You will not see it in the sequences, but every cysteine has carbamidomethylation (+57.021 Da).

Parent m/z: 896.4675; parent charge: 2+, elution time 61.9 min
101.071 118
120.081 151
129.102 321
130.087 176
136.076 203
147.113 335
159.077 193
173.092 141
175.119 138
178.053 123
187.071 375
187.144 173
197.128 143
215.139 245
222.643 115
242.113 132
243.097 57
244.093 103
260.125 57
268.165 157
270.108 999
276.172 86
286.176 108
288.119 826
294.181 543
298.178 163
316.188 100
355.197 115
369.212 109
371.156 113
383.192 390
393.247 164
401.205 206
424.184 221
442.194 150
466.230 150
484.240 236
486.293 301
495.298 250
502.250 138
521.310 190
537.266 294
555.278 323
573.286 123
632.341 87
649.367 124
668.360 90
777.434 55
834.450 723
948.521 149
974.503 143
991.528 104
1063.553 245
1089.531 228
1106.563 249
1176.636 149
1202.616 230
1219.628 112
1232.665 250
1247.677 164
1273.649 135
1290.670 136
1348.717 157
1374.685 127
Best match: DATLTALDR(+0.98)GQQQVFK
Match probability: 99%
Chemical formula: C77H126N22O27
Monoisotopic mass: 1790.9163 Da
Explained intensity: 73%
Cleavages seen: 14 of 15
Protein match: Trifunctional enzyme subunit alpha, mitochondrial (HADHA, P40939)
Observed mass: 1790.920 Da
Stretches of unproven order: D1-A2
Peak annotations:
imm. Q 101.07
imm. F 120.08
y1-H2O 129.10
y1-NH3 130.09
y1 147.11
a2 159.08
int. AT 173.09
b2 187.07
int. TL-CO 187.14
int. TL-H2O 197.13
int. TL 215.14
a3 260.13
int. ATL-H2O 268.17
b3-H2O 270.11
y2-H2O 276.17
int. ATL 286.18
b3 288.12
y2 294.18
int. TLT-H2O 298.18
int. TLT 316.19
b4-H2O 383.19
y3 393.25
b4 401.21
b5-H2O 484.24
b5 502.25
y4 521.31
b6-H2O 555.28
b6 573.29
y5-NH3 632.34
y5 649.37
b7-H2O 668.36
y6 777.43
y7 834.45
y8-NH3 974.50
y8 991.53
y9-NH3 1089.53
y9 1106.56
y10-NH3 1202.62
y10 1219.63
y11-NH3 1273.65
y11 1290.67
y12-NH3 1374.69

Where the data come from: This sample is of Homo sapiens origin. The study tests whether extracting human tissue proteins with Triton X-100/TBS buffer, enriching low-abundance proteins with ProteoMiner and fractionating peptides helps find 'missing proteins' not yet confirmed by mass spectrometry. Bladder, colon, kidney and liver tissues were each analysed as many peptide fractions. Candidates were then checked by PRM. Conditions of this sample: material: colon tissue; method: LC-MS/MS, Q Exactive HF. enzyme=trypsin. The spectra were recorded with HCD fragmentation.